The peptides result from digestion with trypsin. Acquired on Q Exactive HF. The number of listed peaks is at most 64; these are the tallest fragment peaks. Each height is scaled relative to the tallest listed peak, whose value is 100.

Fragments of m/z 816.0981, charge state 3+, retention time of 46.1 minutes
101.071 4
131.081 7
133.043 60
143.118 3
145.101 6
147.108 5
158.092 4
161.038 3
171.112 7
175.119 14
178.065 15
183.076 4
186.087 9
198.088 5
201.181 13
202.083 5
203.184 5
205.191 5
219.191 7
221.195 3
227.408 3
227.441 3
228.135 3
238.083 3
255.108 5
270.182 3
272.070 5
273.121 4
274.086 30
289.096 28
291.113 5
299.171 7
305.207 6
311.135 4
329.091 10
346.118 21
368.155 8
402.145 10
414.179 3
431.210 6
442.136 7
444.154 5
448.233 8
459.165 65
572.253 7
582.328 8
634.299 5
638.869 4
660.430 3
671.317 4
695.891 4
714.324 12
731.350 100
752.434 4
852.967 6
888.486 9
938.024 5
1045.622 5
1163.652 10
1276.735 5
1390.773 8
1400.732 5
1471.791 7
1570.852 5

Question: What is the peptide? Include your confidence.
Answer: [Acetyl]-AC[Carbamidomethyl]QGLVASNLNLK[iTRAQ8plex]PGEC[Carbamidomethyl]LR (prob. 0.99)

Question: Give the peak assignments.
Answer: immonium Q = 101.071, immonium C(cam) = 133.043, internal GL-CO = 143.118, y1-NH3 = 158.092, internal GL = 171.112, y1 = 175.119, internal QG = 186.087, internal SN = 202.083, internal NL = 228.135, internal ASN-H2O = 255.108, internal GLV = 270.182, internal ASN = 273.121, b2 = 274.086, internal C[Carbamidomethyl]Q = 289.096, internal QGL = 299.171, internal C[Carbamidomethyl]QG = 346.118, b3 = 402.145, y3-NH3 = 431.210, b4-NH3 = 442.136, internal PGEC[Carbamidomethyl] = 444.154, y3 = 448.233, b4 = 459.165, b5 = 572.253, y7++ = 582.328, y5 = 634.299, y8++ = 638.869, internal NLK[iTRAQ8plex] = 660.430, b6 = 671.317, y9++ = 695.891, y6-NH3 = 714.324, y6 = 731.350, y10++ = 752.434, y12++ = 852.967, y13++ = 888.486, y14++ = 938.024, y7 = 1163.652, y8 = 1276.735, y9 = 1390.773

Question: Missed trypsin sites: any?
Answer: None.

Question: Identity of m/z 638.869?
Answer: The peak at m/z 638.869 belongs to y8++, i.e. the last 8 residues (LKPGECLR), charge 2+.